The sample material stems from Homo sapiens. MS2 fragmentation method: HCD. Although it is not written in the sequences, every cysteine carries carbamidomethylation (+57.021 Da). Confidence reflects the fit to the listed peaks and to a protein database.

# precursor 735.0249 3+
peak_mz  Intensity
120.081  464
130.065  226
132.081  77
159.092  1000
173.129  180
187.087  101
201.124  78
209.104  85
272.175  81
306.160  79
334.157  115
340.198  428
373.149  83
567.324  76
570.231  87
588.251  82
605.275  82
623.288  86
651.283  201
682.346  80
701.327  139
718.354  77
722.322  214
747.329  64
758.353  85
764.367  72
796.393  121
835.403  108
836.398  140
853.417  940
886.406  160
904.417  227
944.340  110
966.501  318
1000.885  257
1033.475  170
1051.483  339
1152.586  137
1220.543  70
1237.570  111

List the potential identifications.
QGFGSQLGEFWLGNDNIHAL
Reliability: confident, 99%

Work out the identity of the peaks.
120.081 F immonium | 159.092 W immonium | 209.104 internal-HA | 306.160 internal-FW-CO | 334.157 internal-FW | 340.198 y3 | 373.149 b4-NH3 | 567.324 y5 | 588.251 b6-NH3 | 605.275 b6 | 682.346 y6 | 701.327 b7-NH3 | 718.354 b7 | 758.353 b8-NH3 | 796.393 y7 | 835.403 y8-H2O | 836.398 y8-NH3 | 853.417 y8 | 886.406 b9-H2O | 904.417 b9 | 966.501 y9 | 1033.475 b10-H2O | 1051.483 b10 | 1152.586 y10 | 1220.543 b11-NH3 | 1237.570 b11